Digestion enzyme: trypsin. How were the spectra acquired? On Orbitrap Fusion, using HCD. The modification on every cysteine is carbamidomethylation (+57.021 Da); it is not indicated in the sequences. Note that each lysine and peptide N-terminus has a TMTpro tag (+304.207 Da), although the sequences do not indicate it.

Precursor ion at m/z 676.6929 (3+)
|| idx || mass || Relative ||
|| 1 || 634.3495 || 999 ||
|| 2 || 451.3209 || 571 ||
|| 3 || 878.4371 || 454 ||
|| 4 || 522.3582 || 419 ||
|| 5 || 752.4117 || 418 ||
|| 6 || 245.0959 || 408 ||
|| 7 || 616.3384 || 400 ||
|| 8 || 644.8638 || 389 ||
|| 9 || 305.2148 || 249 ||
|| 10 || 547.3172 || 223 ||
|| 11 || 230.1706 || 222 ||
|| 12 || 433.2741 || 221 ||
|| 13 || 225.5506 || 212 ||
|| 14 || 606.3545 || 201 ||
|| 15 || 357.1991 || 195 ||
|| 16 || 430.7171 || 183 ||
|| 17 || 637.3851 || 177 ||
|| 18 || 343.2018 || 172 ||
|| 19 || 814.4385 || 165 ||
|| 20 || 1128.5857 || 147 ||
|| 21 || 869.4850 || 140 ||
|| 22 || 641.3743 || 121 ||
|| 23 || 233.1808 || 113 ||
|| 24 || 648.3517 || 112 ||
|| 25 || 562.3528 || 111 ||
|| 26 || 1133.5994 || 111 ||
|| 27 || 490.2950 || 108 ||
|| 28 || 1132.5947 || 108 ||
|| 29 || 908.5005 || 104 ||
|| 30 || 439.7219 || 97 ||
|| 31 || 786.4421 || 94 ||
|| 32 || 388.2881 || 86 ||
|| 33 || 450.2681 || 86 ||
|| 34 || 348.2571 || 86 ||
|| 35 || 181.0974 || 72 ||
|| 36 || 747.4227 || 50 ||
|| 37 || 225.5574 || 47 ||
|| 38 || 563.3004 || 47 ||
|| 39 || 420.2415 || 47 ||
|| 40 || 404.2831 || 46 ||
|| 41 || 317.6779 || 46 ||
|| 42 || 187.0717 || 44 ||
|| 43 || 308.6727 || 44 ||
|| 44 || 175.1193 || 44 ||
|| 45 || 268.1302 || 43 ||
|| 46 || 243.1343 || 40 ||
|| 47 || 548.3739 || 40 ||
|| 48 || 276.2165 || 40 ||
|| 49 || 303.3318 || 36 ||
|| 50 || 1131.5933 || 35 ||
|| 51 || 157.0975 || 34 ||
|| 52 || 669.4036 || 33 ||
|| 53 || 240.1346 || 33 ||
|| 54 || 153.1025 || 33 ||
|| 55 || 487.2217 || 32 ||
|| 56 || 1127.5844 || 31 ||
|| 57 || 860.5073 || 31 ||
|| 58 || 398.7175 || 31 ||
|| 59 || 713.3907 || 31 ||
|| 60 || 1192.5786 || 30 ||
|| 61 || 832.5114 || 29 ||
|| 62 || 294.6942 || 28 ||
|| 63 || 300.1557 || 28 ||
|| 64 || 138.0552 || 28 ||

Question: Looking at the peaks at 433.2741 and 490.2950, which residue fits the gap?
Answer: The gap amounts to 57.0209; the matching residue is glycine (G) at residue mass 57.0215.

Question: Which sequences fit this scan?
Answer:
1. QGGSPM(ox)IEGVDDAK: very strong

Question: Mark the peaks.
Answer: 451.32 (y1) | 522.36 (y2) | 637.39 (y3) | 752.41 (y4) | 908.50 (y6) | 433.27 (b1) | 490.30 (b2) | 547.32 (b3) | 634.35 (b4) | 878.44 (b6) | 1133.60 (y8-NH3) | 616.34 (b4-H2O) | 713.39 (b5-H2O) | 814.44 (b6-CH4SO) | 606.35 (a4) | 157.10 (int. GV) | 187.07 (int. EG) | 243.13 (int. IE) | 245.10 (int. PM(ox)) | 300.16 (int. IEG) | 487.22 (int. PM(ox)IE) | 305.21 (tag ion)

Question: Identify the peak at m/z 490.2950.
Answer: Peak m/z 490.2950 -> b2: the first 2 residues (QG), charge 1+.

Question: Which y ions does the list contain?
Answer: y1, y2, y3, y4 and y6.

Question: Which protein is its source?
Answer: Unconventional myosin-Va (Myo5a, Q9QYF3), residues 290 to 303.

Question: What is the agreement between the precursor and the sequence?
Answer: Error +3.9 ppm vs. calculated m/z 676.6903.